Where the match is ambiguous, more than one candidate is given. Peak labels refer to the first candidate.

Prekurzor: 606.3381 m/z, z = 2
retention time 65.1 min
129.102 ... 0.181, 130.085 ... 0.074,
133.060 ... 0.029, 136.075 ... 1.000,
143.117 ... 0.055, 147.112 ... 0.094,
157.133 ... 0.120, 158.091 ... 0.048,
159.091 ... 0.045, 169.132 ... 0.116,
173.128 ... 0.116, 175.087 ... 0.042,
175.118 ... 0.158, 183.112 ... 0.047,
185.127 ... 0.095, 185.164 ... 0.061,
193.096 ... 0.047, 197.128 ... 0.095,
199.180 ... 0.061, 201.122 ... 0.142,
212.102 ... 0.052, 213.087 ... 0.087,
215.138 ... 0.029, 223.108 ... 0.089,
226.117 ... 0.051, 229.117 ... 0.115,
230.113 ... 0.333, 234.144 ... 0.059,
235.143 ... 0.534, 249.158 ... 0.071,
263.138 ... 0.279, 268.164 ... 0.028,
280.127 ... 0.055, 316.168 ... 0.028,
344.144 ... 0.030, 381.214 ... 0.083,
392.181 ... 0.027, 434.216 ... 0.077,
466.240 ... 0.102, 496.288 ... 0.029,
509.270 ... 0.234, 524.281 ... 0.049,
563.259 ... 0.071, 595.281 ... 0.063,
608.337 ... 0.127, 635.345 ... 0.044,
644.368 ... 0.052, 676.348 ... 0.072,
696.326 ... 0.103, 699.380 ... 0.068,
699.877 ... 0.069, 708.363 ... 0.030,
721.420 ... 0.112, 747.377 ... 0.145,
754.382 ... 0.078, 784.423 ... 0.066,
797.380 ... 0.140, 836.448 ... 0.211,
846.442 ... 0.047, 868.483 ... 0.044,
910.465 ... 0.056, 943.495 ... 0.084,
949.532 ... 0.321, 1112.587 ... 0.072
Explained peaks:
m/z 129.102: y1-H2O
m/z 130.085: y1-NH3
m/z 136.075: imm. Y
m/z 147.112: y1
m/z 201.122: int(LD-CO)
m/z 229.117: int(LD)
m/z 234.144: y2
m/z 235.143: a2
m/z 263.138: b2
m/z 381.214: y3
m/z 392.181: int(YLD)
m/z 509.270: y5
m/z 608.337: y6
m/z 721.420: y7
m/z 836.448: y8
m/z 949.532: y9
m/z 1112.587: y10
Call: VYLDLVGAFSK - very strong
Modified residues: none
Bonds covered: 9 of 10
From protein: COP9 SigNalosome subunit 3 (CSN3, B5Y3C0)
Neutral mass: 1210.662 Da
Stretches of unproven order: G7-A8
Probable co-eluting peptide: M(+15.99)TAEFIYPVAIEAGMR [z=3] - y1 175.118, y4 434.216, y5 563.259, y7 747.377, y8 846.442, y9 943.495

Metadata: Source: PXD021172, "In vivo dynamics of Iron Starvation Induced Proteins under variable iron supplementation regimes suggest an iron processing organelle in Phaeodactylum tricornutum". Sample source (organism): Phaeodactylum tricornutum. Recorded for this sample: material: cells. Protein cleavage by trypsin. Spectrometer: Q Exactive Plus.